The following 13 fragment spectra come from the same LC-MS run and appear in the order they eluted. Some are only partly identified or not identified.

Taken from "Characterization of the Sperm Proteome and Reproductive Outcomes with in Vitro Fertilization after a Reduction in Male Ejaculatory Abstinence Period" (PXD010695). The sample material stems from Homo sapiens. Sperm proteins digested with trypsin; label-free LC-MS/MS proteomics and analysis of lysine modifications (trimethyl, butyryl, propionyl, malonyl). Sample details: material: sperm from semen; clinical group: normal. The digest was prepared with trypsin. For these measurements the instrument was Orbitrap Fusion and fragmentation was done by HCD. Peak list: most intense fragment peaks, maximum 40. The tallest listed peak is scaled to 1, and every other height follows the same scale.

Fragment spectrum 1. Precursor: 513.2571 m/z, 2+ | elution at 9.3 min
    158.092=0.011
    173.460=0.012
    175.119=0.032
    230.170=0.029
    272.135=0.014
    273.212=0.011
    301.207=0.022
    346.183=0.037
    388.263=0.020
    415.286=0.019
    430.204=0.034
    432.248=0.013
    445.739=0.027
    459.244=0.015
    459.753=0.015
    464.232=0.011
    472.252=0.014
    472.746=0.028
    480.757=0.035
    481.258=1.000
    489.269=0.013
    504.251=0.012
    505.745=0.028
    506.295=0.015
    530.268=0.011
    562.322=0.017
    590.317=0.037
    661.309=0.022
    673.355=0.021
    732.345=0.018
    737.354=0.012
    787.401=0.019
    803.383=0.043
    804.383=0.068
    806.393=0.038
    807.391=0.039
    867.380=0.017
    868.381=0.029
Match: (tmt)-AMGTM(ox)NR
How sure: highly likely
Marked peaks: y1-NH3 (158.092), y1 (175.119), cleaved tag (230.170), y2-NH3 (272.135), a1 (273.212), b1 (301.207), b2 (432.248), precursor-CH4SO^2 (481.258), b3 (489.269), precursor-H2O^2 (504.251), y5-CH4SO (530.268), a4 (562.322), b4 (590.317), y6-CH4SO (661.309), b5-CH4SO (673.355), b5 (737.354), b6-CH4SO (787.401)

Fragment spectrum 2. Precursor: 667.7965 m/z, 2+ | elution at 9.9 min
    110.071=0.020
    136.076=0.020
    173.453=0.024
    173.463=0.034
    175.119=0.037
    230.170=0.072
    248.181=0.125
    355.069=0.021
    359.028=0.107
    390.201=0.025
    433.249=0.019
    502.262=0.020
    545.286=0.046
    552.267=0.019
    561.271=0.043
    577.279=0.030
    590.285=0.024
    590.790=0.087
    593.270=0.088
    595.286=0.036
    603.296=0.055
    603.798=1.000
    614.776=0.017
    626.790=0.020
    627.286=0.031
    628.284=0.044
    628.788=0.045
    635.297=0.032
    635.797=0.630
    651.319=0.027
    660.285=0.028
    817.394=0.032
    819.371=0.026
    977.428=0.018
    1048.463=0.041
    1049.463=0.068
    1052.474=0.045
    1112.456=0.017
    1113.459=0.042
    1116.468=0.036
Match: (tmt)-C(cam)M(ox)M(ox)AQYNR
How sure: highly likely
Marked peaks: imm Y (136.076), y1 (175.119), cleaved tag (230.170), b1 (390.201), precursor-CH4SO^2 (635.797), y5 (651.319), b5-CH4SO (819.371)

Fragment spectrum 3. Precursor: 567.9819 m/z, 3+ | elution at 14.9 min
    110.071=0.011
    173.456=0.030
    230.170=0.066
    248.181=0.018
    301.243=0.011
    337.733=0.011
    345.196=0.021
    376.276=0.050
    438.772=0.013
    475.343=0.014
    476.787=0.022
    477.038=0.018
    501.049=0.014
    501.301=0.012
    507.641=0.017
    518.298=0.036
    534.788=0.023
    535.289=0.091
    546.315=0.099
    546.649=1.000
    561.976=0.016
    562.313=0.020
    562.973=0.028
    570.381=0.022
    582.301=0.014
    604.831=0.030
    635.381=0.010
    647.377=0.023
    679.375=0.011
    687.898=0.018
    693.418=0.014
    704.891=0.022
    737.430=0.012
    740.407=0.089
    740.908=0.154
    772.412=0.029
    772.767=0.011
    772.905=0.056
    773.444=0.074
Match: (tmt)-DK(tmt)M(ox)C(cam)SMVK(tmt)
How sure: more likely than not
Also possible: (tmt)-DK(tmt)MC(cam)SM(ox)VK(tmt) (less likely)
The doubt is over which residue is modified.
Marked peaks, assuming the first: cleaved tag (230.170), b1 (345.196), y1 (376.276), y2 (475.343), precursor-CH4SO^3 (546.649), precursor-H2O^3 (561.976), precursor-H2O^3 M+1 (562.313), y7-CH4SO^2 (647.377), y7^2 (679.375), y4 (693.418)

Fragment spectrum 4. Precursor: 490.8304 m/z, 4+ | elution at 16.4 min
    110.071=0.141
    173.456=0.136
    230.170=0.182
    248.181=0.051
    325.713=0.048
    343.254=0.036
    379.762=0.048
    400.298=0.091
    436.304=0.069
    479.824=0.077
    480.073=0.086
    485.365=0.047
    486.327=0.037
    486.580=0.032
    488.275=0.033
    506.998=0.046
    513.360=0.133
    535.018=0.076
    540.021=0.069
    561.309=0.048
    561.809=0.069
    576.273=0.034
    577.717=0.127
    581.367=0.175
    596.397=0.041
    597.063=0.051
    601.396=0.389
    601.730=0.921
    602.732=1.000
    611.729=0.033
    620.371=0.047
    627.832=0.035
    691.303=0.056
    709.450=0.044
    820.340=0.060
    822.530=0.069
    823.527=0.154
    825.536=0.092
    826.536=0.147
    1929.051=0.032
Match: (tmt)-LVK(tmt)PTTEK(tmt)K(tmt)
How sure: highly likely
Marked peaks: cleaved tag (230.170), b1 (343.254), b3^2 (400.298), precursor-H2O^4 (486.327), precursor-H2O^4 M+1 (486.580), y7^3 (506.998), y8^3 (540.021), y6^2 (581.367)

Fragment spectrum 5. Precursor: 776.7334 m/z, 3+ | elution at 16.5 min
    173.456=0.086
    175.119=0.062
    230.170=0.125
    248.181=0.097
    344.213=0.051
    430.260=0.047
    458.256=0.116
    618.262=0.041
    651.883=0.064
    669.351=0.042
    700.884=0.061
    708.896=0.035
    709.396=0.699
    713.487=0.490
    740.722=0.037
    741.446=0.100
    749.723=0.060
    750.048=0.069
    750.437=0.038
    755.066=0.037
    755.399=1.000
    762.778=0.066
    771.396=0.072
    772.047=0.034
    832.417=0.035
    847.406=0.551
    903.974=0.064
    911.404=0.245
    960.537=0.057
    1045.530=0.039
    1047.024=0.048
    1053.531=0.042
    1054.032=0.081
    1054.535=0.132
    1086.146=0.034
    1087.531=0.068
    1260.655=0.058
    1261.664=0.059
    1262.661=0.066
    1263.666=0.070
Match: (tmt)-NNPNYIK(tmt)DPGM(ox)SGYQR
How sure: highly likely
Marked peaks: y1 (175.119), cleaved tag (230.170), b1 (344.213), a2 (430.260), b2 (458.256), b7^2 (651.883), b4 (669.351), b8-NH3^2 (700.884), b8^2 (709.396), precursor-CH4SO^3 (755.399), b5 (832.417), y8-CH4SO (847.406), y8 (911.404), internal PNYIK(tmt)D (960.537)

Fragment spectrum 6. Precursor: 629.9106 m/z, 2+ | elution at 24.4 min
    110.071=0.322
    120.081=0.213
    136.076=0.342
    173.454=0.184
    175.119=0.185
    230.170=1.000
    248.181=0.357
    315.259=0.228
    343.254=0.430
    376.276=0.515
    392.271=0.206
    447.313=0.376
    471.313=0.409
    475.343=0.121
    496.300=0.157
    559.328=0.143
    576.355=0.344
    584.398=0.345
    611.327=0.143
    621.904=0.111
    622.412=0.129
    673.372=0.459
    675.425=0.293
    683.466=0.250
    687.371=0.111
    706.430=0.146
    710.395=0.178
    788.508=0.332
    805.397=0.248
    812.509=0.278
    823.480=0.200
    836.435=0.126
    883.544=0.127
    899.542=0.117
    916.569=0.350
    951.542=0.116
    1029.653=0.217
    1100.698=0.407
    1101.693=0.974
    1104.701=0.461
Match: (tmt)-LQLVEAK(tmt)
How sure: almost certain
Marked peaks: cleaved tag (230.170), a1 (315.259), b1 (343.254), y1 (376.276), y2 (447.313), b2 (471.313), y3-NH3 (559.328), y3 (576.355), b3 (584.398), y4 (675.425), b4 (683.466), y5 (788.508), b5 (812.509), b6 (883.544), y6-NH3 (899.542), y6 (916.569)

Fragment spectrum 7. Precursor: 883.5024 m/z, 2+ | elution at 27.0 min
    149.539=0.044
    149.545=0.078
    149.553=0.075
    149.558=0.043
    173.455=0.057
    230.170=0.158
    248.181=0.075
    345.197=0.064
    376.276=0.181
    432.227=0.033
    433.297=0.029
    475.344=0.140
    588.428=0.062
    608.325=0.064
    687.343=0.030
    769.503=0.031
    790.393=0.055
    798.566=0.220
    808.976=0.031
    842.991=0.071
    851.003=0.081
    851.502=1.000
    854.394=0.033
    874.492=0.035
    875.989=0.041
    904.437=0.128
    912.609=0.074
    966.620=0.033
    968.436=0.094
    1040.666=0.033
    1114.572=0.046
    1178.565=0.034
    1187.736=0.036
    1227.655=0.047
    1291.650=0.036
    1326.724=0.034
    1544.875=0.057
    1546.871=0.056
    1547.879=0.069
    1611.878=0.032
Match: (tmt)-DSM(ox)FQNPLIVK(tmt)
How sure: almost certain
Marked peaks: cleaved tag (230.170), b1 (345.197), y1 (376.276), b2 (432.227), y2 (475.344), y3 (588.428), b5-CH4SO (790.393), y5 (798.566), precursor-CH4SO^2 (851.502), b5 (854.394), precursor-H2O^2 (874.492), b6-CH4SO (904.437), y6 (912.609), b6 (968.436), y7 (1040.666), b8-CH4SO (1114.572), b8 (1178.565), y8 (1187.736), b9-CH4SO (1227.655), b9 (1291.650), b10-CH4SO (1326.724)

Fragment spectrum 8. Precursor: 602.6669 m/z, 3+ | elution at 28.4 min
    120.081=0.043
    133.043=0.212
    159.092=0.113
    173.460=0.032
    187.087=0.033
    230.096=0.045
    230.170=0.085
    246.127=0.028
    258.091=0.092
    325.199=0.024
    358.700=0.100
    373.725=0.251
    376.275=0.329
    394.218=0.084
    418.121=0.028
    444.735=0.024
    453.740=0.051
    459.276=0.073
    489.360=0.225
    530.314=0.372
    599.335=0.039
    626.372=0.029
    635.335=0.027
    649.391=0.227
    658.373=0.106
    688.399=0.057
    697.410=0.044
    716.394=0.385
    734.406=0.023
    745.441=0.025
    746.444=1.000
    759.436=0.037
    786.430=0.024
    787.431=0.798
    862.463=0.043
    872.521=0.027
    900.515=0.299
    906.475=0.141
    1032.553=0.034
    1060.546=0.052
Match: (tmt)-ASAAWALC(cam)PC(cam)IK(tmt)
How sure: almost certain
Marked peaks: imm C(cam) (133.043), imm W (159.092), internal C(cam)P-CO (230.096), cleaved tag (230.170), internal C(cam)P (258.091), y3^2 (325.199), y4^2 (373.725), y1 (376.275), internal C(cam)PC(cam) (418.121), y5^2 (453.740), b3 (459.276), y2 (489.360), b4 (530.314), y3 (649.391), a5 (688.399), b5 (716.394), y4 (746.444), a6 (759.436), b6 (787.431), a7 (872.521), b7 (900.515), y5 (906.475), a8 (1032.553), b8 (1060.546)

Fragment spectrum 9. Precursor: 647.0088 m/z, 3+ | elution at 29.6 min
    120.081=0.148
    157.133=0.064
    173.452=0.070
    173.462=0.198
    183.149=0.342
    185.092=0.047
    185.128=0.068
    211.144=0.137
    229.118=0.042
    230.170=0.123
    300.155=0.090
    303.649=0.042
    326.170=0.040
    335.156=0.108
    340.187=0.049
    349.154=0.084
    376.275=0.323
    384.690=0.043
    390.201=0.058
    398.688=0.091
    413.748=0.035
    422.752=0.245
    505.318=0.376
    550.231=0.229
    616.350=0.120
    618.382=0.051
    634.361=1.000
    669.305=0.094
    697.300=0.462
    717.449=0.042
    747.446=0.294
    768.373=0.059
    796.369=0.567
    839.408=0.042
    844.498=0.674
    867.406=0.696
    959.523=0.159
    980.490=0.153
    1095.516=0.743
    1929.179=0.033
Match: (tmt)-C(cam)C(cam)FVALDPIEEK(tmt)
How sure: almost certain
Marked peaks: imm F (120.081), internal AL-CO (157.133), internal PI-CO (183.149), internal AL (185.128), internal PI (211.144), internal LD (229.118), cleaved tag (230.170), internal ALD (300.155), internal LDP (326.170), internal PIE (340.187), y1 (376.275), b1 (390.201), y5-H2O^2 (413.748), y5^2 (422.752), y2 (505.318), b2 (550.231), y3-H2O (616.350), y3 (634.361), a3 (669.305), b3 (697.300), y4 (747.446), a4 (768.373), b4 (796.369), a5 (839.408), y5 (844.498), b5 (867.406), y6 (959.523), b6 (980.490), b7 (1095.516)

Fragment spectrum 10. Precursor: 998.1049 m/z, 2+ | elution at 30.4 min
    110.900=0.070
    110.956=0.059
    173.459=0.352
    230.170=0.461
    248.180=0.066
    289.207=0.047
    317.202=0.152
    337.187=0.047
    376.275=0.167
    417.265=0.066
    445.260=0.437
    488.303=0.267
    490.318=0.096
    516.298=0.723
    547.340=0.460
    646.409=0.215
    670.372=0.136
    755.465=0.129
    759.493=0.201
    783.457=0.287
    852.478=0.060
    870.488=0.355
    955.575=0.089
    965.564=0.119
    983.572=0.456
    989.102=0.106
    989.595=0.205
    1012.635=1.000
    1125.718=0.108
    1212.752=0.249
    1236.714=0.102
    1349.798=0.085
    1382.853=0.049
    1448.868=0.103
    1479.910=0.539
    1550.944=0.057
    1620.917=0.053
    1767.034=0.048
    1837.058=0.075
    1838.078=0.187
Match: (tmt)-SQAPGISLPGVLVGNK(tmt)
How sure: almost certain
Marked peaks: cleaved tag (230.170), a1 (289.207), b1 (317.202), y1 (376.275), a2 (417.265), b2 (445.260), a3 (488.303), y2 (490.318), b3 (516.298), y3 (547.340), y4 (646.409), b5 (670.372), a6 (755.465), y5 (759.493), b6 (783.457), b7-H2O (852.478), b7 (870.488), a8 (955.575), b8-H2O (965.564), b8 (983.572), precursor-H2O^2 (989.102), precursor-NH3^2 (989.595), y8 (1012.635), y9 (1125.718), y10 (1212.752), b11 (1236.714), b12 (1349.798), y12 (1382.853), b13 (1448.868), y13 (1479.910), y14 (1550.944)

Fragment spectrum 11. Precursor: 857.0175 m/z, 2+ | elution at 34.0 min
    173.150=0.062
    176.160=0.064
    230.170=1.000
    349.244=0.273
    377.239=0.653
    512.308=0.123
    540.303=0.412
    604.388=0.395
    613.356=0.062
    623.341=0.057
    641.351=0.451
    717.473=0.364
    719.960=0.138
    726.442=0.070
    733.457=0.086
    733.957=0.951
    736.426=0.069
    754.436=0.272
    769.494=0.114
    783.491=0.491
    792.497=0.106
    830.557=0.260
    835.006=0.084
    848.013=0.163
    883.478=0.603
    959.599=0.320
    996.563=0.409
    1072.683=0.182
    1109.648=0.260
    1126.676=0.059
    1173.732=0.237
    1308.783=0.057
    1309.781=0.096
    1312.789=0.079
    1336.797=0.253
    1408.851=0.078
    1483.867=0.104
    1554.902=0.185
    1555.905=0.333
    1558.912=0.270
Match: (tmt)-FYTIEILK(tmt)VE
How sure: almost certain
Marked peaks: cleaved tag (230.170), a1 (349.244), b1 (377.239), a2 (512.308), b2 (540.303), y3 (604.388), a3 (613.356), b3-H2O (623.341), b3 (641.351), y4 (717.473), a4 (726.442), b8^2 (733.957), b4-H2O (736.426), b4 (754.436), b9^2 (783.491), y5 (830.557), precursor-H2O^2 (848.013), b5 (883.478), y6 (959.599), b6 (996.563), y7 (1072.683), b7 (1109.648), y8 (1173.732), y9 (1336.797)

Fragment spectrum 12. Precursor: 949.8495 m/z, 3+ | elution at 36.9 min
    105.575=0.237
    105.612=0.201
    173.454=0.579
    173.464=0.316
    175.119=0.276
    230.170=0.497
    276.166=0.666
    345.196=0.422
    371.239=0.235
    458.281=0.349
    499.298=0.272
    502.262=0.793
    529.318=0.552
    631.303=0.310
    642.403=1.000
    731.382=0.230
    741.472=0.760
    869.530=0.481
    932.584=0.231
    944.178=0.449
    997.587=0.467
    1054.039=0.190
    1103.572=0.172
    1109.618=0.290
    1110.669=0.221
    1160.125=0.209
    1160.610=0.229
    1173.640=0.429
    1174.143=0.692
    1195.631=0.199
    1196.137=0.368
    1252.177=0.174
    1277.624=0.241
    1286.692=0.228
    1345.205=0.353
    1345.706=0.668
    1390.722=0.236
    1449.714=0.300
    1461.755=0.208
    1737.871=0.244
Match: (tmt)-DIALVQQLFEALC(cam)K(tmt)EEPETR
How sure: almost certain
Marked peaks: y1 (175.119), cleaved tag (230.170), y2 (276.166), b1 (345.196), b2 (458.281), y4 (502.262), b3 (529.318), y5 (631.303), b4 (642.403), y10^2 (731.382), b5 (741.472), b6 (869.530), precursor-NH3^3 (944.178), b7 (997.587), y15^2 (1054.039), y16^2 (1103.572), b8 (1110.669), y17^2 (1160.125), b16^2 (1173.640), b16^2 M+1 (1174.143), y18^2 (1195.631), y18^2 M+1 (1196.137), y19^2 (1252.177), y8 (1277.624), b18^2 (1286.692), y9 (1390.722), y10 (1461.755), y12 (1737.871)

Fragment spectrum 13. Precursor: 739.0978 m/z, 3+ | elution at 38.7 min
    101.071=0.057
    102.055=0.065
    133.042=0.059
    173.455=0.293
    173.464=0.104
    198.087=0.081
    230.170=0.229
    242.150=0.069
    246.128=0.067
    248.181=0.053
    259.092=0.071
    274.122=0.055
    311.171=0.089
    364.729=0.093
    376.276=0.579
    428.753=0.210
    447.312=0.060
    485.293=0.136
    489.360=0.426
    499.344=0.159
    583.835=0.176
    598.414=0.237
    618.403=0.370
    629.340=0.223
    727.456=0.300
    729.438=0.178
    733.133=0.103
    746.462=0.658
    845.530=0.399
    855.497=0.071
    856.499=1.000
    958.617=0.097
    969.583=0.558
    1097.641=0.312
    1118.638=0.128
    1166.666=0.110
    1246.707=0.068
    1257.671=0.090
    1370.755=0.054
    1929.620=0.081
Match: (tmt)-VAVVEEIQC(cam)LVQELK(tmt)
How sure: almost certain
Marked peaks: imm Q (101.071), imm E (102.055), imm C(cam) (133.042), cleaved tag (230.170), internal IQ (242.150), internal C(cam)L-CO (246.128), internal EE (259.092), internal C(cam)L (274.122), y4-H2O^2 (364.729), y1 (376.276), y2 (489.360), b3 (499.344), b4 (598.414), y3 (618.403), b5 (727.456), y4-NH3 (729.438), y4 (746.462), y5 (845.530), b6 (856.499), y6 (958.617), b7 (969.583), b8 (1097.641), y7 (1118.638), y8 (1246.707), b9 (1257.671), b10 (1370.755)